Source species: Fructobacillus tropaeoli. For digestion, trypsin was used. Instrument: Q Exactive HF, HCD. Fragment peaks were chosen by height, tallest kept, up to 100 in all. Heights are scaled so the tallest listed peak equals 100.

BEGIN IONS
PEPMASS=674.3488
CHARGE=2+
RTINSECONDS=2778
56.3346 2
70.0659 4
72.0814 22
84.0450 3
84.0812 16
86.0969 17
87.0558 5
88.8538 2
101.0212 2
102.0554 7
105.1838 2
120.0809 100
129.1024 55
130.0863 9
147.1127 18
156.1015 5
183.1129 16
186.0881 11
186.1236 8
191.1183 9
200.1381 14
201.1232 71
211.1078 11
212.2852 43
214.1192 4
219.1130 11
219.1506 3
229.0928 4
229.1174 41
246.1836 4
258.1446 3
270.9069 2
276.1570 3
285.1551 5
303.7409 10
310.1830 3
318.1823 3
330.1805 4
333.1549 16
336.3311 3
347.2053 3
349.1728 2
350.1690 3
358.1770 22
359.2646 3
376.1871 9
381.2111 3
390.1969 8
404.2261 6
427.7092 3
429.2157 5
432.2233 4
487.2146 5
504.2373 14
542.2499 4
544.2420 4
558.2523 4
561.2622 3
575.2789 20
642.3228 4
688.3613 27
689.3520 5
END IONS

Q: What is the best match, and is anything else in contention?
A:
* EVFANVLANNEK [almost certain, 99%]

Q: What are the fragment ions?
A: 72.08: V immonium, 84.05: E-H2O immonium, 84.08: K-NH3 immonium, 86.10: L/I immonium, 87.06: N immonium, 102.06: a1, 120.08: F immonium, 129.10: y1-H2O, 130.09: y1-NH3, 147.11: y1, 186.09: int AN, 186.12: int NV-CO, 191.12: int FA-CO, 201.12: a2, 211.11: b2-H2O, 214.12: int NV, 219.11: int FA, 229.09: int NN, 229.12: b2, 258.14: y2-H2O, 276.16: y2, 285.16: int ANV, 318.18: int VFA, 333.15: int FAN, 358.18: b3-H2O, 376.19: b3, 390.20: y3, 429.22: b4-H2O, 432.22: int VFAN, 487.21: y4-NH3, 504.24: y4, 544.24: b5-NH3, 558.25: y5-NH3, 561.26: b5, 575.28: y5, 642.32: b6-H2O, 688.36: y6